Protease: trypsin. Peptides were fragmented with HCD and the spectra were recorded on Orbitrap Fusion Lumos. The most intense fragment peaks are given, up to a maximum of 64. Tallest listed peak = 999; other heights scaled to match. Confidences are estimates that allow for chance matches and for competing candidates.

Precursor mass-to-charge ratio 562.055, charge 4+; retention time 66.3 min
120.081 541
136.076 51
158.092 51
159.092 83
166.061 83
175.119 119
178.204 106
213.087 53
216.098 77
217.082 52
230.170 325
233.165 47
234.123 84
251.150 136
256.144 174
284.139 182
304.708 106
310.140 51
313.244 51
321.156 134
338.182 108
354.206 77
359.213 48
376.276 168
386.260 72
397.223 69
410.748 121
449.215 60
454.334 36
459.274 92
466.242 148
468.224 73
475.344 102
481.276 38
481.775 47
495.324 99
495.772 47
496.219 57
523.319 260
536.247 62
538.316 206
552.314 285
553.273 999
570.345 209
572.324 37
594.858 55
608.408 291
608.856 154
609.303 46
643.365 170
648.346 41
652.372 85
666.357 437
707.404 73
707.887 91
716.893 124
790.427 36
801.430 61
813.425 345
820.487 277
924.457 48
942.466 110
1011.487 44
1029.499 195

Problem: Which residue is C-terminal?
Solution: R, that is, arginine.

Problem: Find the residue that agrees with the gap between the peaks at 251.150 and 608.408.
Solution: The difference is 357.258, which corresponds to lysine (K) with a TMT 6/10/11-plex tag, residue mass 357.258.

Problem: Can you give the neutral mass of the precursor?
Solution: M = (m/z − 1.00728) × 4 = 2244.191 Da.

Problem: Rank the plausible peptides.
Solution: IHK(+229.16)PDPWLSEFLSQYR [99%]

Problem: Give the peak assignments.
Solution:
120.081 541 F immonium
136.076 51 Y immonium
158.092 51 y1-NH3
159.092 83 W immonium
166.061 83 ?
175.119 119 y1
178.204 106 ?
213.087 53 internal PD
216.098 77 internal SQ
217.082 52 internal SE
230.170 325 tag ion
233.165 47 ?
234.123 84 ?
251.150 136 b2
256.144 174 internal PW-CO
284.139 182 internal PW
304.708 106 b3++
310.140 51 internal PDP
313.244 51 ?
321.156 134 y2-NH3
338.182 108 y2
354.206 77 ?
359.213 48 ?
376.276 168 ?
386.260 72 ?
397.223 69 internal PWL
410.748 121 b5++
449.215 60 y3-NH3
454.334 36 ?
459.274 92 b6++
466.242 148 y3
468.224 73 ?
475.344 102 ?
481.276 38 ?
481.775 47 ?
495.324 99 internal HK(+229.16)
495.772 47 ?
496.219 57 internal PDPW
523.319 260 ?
536.247 62 y4-NH3
538.316 206 ?
552.314 285 b7++
553.273 999 y4
570.345 209 internal K(+229.16)PD
572.324 37 ?
594.858 55 ?
608.408 291 b3
608.856 154 b8++
609.303 46 internal PDPWL
643.365 170 b9-H2O++
648.346 41 y5-H2O
652.372 85 b9++
666.357 437 y5
707.404 73 internal HK(+229.16)PD
707.887 91 b10-H2O++
716.893 124 b10++
790.427 36 b11++
801.430 61 ?
813.425 345 y6
820.487 277 b5
924.457 48 y7-H2O
942.466 110 y7
1011.487 44 y8-H2O
1029.499 195 y8